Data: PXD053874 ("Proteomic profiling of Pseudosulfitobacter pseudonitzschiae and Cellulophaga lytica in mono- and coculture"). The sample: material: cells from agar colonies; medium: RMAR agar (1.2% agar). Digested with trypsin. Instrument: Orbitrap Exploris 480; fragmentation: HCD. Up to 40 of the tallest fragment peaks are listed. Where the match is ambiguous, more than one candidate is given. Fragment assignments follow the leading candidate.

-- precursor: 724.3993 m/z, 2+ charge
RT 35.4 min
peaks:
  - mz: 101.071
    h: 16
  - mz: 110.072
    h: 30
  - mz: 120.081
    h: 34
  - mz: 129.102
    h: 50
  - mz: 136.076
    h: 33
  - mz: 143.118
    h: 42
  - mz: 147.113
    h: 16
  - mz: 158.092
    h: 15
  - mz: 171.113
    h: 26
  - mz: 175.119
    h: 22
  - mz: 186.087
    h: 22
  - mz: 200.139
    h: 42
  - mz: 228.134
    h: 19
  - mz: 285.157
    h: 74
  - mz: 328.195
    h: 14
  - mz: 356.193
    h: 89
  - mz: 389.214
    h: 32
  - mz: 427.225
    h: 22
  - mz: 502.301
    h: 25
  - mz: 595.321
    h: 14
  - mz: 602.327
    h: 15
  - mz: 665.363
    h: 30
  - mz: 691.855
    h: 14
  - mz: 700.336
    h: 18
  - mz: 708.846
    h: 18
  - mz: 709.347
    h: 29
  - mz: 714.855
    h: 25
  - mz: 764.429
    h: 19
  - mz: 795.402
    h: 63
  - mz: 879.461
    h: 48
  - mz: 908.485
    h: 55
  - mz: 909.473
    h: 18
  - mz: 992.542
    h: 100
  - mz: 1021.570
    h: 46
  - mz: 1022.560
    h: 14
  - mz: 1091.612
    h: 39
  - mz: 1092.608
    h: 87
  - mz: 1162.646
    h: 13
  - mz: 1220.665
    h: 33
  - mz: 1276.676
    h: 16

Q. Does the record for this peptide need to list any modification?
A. None to report.

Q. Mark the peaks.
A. 101.071 immonium Q, 136.076 immonium Y, 158.092 y(1)-NH3, 175.119 y(1), 200.139 a(2), 228.134 b(2), 328.195 a(3), 356.193 b(3), 595.321 y(4), 602.327 y(10)-NH3++, 795.402 y(6), 908.485 y(7), 1021.570 y(8), 1092.608 y(9), 1220.665 y(10)

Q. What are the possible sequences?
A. NLQALIAEYEKR
Confidence: 99%
Other contenders: nothing close
Probably mixed in: AVNAVLDVYLGANK (2+), giving 147.113 y(1), 171.113 b(2), 285.157 b(3), 389.214 y(4), 502.301 y(5), 665.363 y(6), 764.429 y(7), 879.461 y(8), 992.542 y(9), 1091.612 y(10), 1162.646 y(11)